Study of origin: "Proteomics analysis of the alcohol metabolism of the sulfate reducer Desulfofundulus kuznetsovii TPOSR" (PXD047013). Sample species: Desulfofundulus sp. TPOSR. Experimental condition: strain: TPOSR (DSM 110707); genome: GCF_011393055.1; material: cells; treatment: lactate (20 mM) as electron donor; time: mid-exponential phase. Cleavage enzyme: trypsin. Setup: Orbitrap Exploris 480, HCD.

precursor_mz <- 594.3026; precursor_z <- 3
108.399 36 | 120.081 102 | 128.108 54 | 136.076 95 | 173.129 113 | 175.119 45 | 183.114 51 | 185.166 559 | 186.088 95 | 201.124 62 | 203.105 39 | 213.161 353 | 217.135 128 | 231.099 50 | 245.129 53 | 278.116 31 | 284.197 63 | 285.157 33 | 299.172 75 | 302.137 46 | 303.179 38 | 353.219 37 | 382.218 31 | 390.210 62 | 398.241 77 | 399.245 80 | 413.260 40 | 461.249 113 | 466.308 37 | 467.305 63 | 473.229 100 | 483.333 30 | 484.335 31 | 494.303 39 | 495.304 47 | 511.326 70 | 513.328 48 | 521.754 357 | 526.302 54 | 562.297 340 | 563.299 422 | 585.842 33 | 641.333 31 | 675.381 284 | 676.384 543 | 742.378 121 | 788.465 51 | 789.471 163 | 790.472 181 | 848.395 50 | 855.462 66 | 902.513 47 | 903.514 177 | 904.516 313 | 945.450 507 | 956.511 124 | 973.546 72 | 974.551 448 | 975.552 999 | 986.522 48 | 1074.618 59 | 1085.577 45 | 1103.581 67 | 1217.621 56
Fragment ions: 526.30 [y4] | 641.33 [y5 +D] | 742.38 [y6 +T] | 855.46 [y7 +I] | 956.51 [y8 +T] | 1103.58 [y9 +F] | 1217.62 [y10 +N] | 201.12 [b2 +VT] | 1085.58 [y9-H2O] | 183.11 [b2-H2O] | 173.13 [a2] | 120.08 [imm(F)] | 136.08 [imm(Y)]
Top candidate: VTEAYNFTITDHELK
Confidence: 90%
Alternatives: -
Calculated monoisotopic mass: 1779.8679 Da; Explained intensity: 11%; Backbone bonds with an ion: 8 of 14; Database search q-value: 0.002; Measured neutral mass: 1779.886 Da; Cleavage: one end was not made by the enzyme